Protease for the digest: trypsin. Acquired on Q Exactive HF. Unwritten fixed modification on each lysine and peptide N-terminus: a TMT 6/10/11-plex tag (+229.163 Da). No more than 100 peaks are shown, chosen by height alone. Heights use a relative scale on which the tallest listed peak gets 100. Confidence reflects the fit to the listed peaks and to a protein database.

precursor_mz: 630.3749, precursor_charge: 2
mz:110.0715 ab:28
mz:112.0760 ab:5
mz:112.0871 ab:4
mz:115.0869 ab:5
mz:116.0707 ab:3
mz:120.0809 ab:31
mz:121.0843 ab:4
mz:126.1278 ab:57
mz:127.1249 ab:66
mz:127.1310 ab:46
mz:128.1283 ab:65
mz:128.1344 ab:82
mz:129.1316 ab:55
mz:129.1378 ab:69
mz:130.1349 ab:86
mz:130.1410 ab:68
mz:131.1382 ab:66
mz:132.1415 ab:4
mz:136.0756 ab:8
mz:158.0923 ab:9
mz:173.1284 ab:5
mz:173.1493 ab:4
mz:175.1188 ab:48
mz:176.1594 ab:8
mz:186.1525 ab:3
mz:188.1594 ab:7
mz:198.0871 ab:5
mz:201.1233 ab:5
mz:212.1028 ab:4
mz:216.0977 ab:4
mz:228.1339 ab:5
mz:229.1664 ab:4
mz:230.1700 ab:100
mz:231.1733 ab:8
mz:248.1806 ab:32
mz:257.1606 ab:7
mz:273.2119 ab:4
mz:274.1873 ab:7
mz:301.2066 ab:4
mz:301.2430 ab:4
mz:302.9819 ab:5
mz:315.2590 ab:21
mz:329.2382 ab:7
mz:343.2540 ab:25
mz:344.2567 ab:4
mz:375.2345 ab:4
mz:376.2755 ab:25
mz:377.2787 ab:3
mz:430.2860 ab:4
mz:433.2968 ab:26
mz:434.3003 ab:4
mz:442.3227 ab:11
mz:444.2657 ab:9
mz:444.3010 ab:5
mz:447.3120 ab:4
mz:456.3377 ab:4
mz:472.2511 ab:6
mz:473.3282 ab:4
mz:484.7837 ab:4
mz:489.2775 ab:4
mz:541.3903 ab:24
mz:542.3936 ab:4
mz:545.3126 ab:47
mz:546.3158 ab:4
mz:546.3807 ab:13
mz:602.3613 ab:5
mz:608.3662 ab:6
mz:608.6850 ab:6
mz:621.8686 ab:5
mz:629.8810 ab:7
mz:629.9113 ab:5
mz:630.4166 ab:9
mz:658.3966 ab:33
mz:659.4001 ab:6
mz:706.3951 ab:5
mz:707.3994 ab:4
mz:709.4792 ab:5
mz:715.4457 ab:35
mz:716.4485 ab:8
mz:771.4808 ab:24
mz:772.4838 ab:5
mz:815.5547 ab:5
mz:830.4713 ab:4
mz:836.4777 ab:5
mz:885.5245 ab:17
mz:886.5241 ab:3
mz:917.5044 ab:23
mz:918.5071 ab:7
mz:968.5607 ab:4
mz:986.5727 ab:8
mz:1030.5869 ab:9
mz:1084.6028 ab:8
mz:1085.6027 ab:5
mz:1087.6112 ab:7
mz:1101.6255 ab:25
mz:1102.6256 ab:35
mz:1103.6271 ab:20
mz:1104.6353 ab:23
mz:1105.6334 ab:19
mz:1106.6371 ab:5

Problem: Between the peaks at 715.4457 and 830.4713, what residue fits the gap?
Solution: Delta = 115.0256; match: aspartate (D) (residue mass 115.0269).

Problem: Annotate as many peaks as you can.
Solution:
* 175.1188 = y1+
* 274.1873 = y2+
* 375.2345 = y3+
* 489.2775 = y4+
* 602.3613 = y5+
* 715.4457 = y6+
* 830.4713 = y7+
* 917.5044 = y8+
* 343.2540 = b1+
* 430.2860 = b2+
* 545.3126 = b3+
* 658.3966 = b4+
* 771.4808 = b5+
* 885.5245 = b6+
* 986.5727 = b7+
* 158.0923 = y1-NH3+
* 257.1606 = y2-NH3+
* 472.2511 = y4-NH3+
* 968.5607 = b7-H2O+
* 315.2590 = a1+
* 621.8686 = p-NH3++
* 112.0871 = imm(R-NH3)
* 230.1700 = intact tag
* 126.1278 = reporter ion
* 127.1249 = reporter ion
* 127.1310 = reporter ion
* 128.1283 = reporter ion
* 128.1344 = reporter ion
* 129.1316 = reporter ion
* 129.1378 = reporter ion
* 130.1349 = reporter ion
* 130.1410 = reporter ion
* 131.1382 = reporter ion
* 132.1415 = reporter ion isotope
* 231.1733 = intact tag isotope
* 344.2567 = b1+ isotope
* 546.3158 = b3+ isotope
* 659.4001 = b4+ isotope
* 716.4485 = y6+ isotope
* 772.4838 = b5+ isotope
* 886.5241 = b6+ isotope
* 918.5071 = y8+ isotope

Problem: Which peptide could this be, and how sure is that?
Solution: ISDILNTVR (confident)